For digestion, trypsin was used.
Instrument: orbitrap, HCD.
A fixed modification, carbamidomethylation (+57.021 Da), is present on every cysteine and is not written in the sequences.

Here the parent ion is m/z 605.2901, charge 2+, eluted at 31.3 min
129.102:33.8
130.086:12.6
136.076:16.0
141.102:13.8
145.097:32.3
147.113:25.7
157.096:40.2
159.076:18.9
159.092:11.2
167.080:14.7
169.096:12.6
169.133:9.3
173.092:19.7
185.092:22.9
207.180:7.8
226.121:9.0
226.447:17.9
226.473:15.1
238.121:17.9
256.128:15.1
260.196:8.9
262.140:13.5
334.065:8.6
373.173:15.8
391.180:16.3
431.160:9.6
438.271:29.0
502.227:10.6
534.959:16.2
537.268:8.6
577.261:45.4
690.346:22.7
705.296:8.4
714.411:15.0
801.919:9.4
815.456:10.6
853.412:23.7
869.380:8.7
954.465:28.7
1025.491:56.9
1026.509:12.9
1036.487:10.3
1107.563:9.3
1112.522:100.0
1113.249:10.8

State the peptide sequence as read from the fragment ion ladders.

For precursor m/z 605.2901 and charge 2+: neutral mass 1208.566 Da.

y series from the C-terminal end, starting value H2O + H+ (19.018):
y1 147.113: +128.095 = K
y2 262.140: +115.027 = D
y3 391.180: +129.040 = E
y4 577.261: +186.081 = W
y5 690.346: +113.085 = L/I
y6 853.412: +163.066 = Y
y7 954.465: +101.053 = T
y8 1025.491: +71.026 = A
y9 1112.522: +87.031 = S
Step from the final y ion to the whole peptide (MH+): 97.05 = P

From a start of one proton (1.007), the b ions read from the N-terminal end:
b2 185.092: +184.085 = a gap, perhaps P + S
b3 256.128: +71.036 = A

Record: peptide PSATYLWEDK, matched; mass 1208.571 Da, calculated. Caveat: nothing in these steps tells L from I.

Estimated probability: 99%
Identified fragments: y1 (147.113); y2 (262.140); y3 (391.180); y4 (577.261); y5 (690.346); y6 (853.412); y7 (954.465); y8 (1025.491); y9 (1112.522); b2 (185.092); b3 (256.128); y1-H2O (129.102); y1-NH3 (130.086); y3-H2O (373.173); b2-H2O (167.080); b3-H2O (238.121); b5-H2O (502.227); a2 (157.096); AT-CO internal (145.097); SA internal (159.076); AT internal (173.092); imm(Y) (136.076); imm(W) (159.092)